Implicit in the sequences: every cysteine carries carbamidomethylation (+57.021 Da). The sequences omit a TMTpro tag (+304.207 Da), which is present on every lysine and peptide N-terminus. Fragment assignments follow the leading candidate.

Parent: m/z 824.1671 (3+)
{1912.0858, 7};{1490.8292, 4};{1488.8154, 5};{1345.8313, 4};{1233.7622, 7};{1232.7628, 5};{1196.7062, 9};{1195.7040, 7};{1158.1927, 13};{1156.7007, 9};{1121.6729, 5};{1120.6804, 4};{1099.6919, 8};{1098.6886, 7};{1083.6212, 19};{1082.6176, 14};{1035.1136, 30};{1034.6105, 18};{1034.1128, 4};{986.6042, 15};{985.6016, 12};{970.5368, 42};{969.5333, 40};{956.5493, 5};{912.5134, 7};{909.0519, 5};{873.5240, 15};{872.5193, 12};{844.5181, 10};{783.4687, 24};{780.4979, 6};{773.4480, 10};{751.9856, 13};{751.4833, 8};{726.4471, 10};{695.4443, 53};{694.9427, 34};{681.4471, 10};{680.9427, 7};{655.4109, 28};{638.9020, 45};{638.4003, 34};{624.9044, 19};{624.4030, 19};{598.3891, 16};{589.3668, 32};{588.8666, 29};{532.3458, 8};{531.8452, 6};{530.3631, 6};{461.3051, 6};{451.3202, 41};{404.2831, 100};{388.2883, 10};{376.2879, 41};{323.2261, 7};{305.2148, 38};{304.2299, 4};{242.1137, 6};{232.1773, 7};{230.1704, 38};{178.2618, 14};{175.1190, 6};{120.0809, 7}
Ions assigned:
| m/z | ion |
|---|---|
| 451.3202 | y1 |
| 598.3891 | y2 |
| 655.4109 | y3 |
| 726.4471 | y4 |
| 783.4687 | y5 |
| 912.5134 | y6 |
| 969.5333 | y7 |
| 1082.6176 | y8 |
| 1195.7040 | y9 |
| 1034.1128 | y14²⁺ |
| 404.2831 | b1 |
| 531.8452 | b4²⁺ |
| 588.8666 | b5²⁺ |
| 638.4003 | b6²⁺ |
| 694.9427 | b7²⁺ |
| 751.4833 | b8²⁺ |
| 844.5181 | b10²⁺ |
| 376.2879 | a1 |
| 530.3631 | internal PK |
| 773.4480 | internal PKEN |
| 872.5193 | internal PKENV |
| 985.6016 | internal PKENVL |
| 120.0809 | imm(F) |
| 305.2148 | whole tag |
| 532.3458 | b4²⁺ iso1 |
| 589.3668 | b5²⁺ iso1 |
| 638.9020 | b6²⁺ iso1 |
| 695.4443 | b7²⁺ iso1 |
| 751.9856 | b8²⁺ iso1 |
| 970.5368 | y7 iso1 |
| 986.6042 | internal PKENVL iso1 |
| 1196.7062 | y9 iso1 |
Likeliest peptide: VPKENVLIGEGAGFK
Est. probability: 99%
Formula: C95[13C]21H191N21[15N]6O30; Monoisotopic mass: 2469.4777 Da; Mass error: +0.7 ppm; Protein: Medium-chain specific acyl-CoA dehydrogenase, mitochondrial (Acadm, P45952); Taxon: Mus musculus

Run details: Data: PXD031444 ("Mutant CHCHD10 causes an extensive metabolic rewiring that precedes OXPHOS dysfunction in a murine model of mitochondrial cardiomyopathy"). The sample derives from Mus musculus. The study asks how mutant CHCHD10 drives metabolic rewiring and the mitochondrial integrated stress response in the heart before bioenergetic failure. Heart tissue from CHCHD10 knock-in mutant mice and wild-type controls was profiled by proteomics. Recorded for this sample: material: heart. The peptides come from proteins digested with trypsin. The instrument was Orbitrap Fusion Lumos, and the fragmentation method was HCD.